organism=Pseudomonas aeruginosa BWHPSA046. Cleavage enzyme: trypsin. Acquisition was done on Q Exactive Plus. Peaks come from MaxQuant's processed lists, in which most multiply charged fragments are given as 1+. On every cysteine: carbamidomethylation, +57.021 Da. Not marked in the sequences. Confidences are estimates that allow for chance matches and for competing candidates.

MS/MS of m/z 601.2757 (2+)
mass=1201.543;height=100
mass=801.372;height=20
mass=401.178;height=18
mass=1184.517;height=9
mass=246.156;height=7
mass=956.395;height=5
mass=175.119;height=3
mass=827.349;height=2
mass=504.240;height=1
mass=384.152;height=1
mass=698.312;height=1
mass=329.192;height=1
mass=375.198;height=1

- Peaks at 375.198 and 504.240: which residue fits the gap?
  Here the gap is 129.042, a match for glutamate (E) with its residue mass of 129.043.

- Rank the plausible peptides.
  1. REDPAEEEAR | 0.99

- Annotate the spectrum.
  - y1, 175.119
- y2, 246.156
- y3, 375.198
- b3-NH3, 384.152
- b3, 401.178
- y4, 504.240
- b6, 698.312
- y7, 801.372
- b7, 827.349
- b8, 956.395
- precursor, 1201.543

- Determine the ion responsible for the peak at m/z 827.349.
  The ion b7 accounts for m/z 827.349: the first 7 residues (REDPAEE), charge 1+.

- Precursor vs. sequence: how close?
  Calculated m/z: 601.2758; error: -0.2 ppm.

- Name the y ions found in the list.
  y1, y2, y3, y4 and y7.